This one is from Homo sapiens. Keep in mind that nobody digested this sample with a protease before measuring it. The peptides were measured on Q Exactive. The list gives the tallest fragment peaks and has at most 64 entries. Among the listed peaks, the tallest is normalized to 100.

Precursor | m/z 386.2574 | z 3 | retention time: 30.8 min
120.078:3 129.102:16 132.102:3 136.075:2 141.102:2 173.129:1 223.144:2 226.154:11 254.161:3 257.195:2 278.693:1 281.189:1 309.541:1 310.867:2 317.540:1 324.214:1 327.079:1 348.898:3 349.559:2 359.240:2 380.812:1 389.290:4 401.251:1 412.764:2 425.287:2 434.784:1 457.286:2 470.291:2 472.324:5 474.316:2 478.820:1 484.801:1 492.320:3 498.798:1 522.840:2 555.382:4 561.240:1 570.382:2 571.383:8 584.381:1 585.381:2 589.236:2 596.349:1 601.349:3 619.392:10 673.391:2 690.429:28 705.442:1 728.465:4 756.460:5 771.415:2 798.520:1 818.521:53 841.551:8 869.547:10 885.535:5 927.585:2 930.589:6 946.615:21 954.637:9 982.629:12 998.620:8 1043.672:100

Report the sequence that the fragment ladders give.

The 3+ precursor ion, m/z 386.2574, has neutral mass 1155.750 Da.

From the C-terminus, the y series, with water plus one proton (19.018) as its origin:
y1 132.102: +113.084 = L/I
y3 359.240: +227.138 = possibly A + R, or L/I + N, or Q + V
y4 472.324: +113.084 = L/I
y5 619.392: +147.068 = F
y6 690.429: +71.037 = A
y7 818.521: +128.092 = K
y8 946.615: +128.094 = K
y9 1043.672: +97.057 = P
Delta mass, final y ion to intact peptide (MH+): 113.09 = L/I

Together the steps give LPKKAFL{227.138}L, with each open stretch written as its mass. Mass does not tell L from I, so L stands for either.

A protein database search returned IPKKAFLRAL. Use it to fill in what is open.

Gap 227.138 -> RA (227.138)
Peptide mass: 1155.749 Da (calculated).

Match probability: 0.99
Assignments:
Imm-F	120.078
y1	132.102
internal PK	226.154
internal KK	257.195
y3	359.240
y7-NH3^2+	401.251
internal PKKA	425.287
y4	472.324
y5	619.392
y6	690.429
b7	798.520
y7	818.521
y8	946.615
y9	1043.672